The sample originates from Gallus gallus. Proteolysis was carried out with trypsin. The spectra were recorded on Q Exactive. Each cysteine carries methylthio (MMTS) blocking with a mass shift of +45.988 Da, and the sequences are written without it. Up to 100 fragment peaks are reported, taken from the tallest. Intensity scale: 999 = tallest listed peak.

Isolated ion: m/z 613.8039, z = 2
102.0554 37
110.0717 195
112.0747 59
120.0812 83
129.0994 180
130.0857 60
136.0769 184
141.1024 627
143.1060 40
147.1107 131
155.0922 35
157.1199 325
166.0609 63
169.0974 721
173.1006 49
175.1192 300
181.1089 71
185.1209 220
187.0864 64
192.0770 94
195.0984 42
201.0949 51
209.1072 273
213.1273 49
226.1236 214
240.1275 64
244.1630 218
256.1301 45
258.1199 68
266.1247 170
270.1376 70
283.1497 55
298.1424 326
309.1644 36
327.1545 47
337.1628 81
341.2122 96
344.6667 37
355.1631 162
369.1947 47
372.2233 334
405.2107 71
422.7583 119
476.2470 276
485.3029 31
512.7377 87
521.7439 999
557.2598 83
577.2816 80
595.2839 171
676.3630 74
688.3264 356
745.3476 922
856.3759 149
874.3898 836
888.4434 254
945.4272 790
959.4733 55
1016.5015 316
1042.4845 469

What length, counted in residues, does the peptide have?
12 residues.

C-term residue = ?
The residue is arginine (R).

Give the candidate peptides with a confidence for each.
IAPAEGPDATER
Assignment confidence: firm, 99%

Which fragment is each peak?
102.0554 [imm(E)] | 141.1024 [AP-CO internal] | 169.0974 [AP internal] | 175.1192 [y1] | 298.1424 [PAE internal] | 344.6667 [y6(2+)] | 355.1631 [PAEG internal] | 405.2107 [y3] | 476.2470 [y4] | 512.7377 [y10-H2O(2+)] | 521.7439 [y10(2+)] | 557.2598 [y11(2+)] | 688.3264 [y6] | 745.3476 [y7] | 856.3759 [y8-H2O] | 874.3898 [y8] | 945.4272 [y9] | 1042.4845 [y10]
Apparently also in the isolation window: AHGAPDTSELAR [z=2] - 266.1247 [b3] | 337.1628 [b4] | 676.3630 [y6] | 888.4434 [y8] | 959.4733 [y9] | 1016.5015 [y10]